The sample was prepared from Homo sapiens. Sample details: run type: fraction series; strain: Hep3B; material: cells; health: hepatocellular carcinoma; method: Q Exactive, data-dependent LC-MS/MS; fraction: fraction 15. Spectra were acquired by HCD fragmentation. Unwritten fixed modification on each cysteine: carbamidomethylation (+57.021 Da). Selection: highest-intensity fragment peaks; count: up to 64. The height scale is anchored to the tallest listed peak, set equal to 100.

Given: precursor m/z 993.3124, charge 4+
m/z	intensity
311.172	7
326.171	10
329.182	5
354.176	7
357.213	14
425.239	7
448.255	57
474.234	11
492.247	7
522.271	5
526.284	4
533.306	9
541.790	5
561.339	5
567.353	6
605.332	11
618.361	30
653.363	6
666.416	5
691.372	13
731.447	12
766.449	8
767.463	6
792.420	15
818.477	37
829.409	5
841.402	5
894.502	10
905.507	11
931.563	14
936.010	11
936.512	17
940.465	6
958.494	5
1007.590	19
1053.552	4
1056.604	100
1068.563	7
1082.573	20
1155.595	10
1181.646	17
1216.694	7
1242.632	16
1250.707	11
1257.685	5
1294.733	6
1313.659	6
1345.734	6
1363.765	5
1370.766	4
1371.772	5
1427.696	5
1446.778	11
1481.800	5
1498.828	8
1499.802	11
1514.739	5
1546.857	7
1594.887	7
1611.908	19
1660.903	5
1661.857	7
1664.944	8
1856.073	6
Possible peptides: {"(ac)-KGDSRSAGVPSRVIHIRKLPIDVTEGEVISLGLPFGK": "90%"}
Elemental formula: C177H297N51O52; Precursor error: +1.0 ppm; Intensity explained: 46%; Bonds covered: 11 of 36; Species: Homo sapiens; Measured neutral mass: 3969.220 Da; Order taken from the database: K1-R17, K18-L19, P20-V23, G26-V28, P34-K37
Annotated peaks: {"326.171": "int. PID", "425.239": "int. PIDV", "448.255": "y4", "526.284": "int. PIDVT", "561.339": "y5", "618.361": "y6", "731.447": "y7", "818.477": "y8", "931.563": "y9", "936.010": "y18++", "936.512": "y18++ M+1", "1056.604": "y20++", "1216.694": "y12", "1250.707": "y23-H2O++", "1345.734": "y13", "1446.778": "y14"}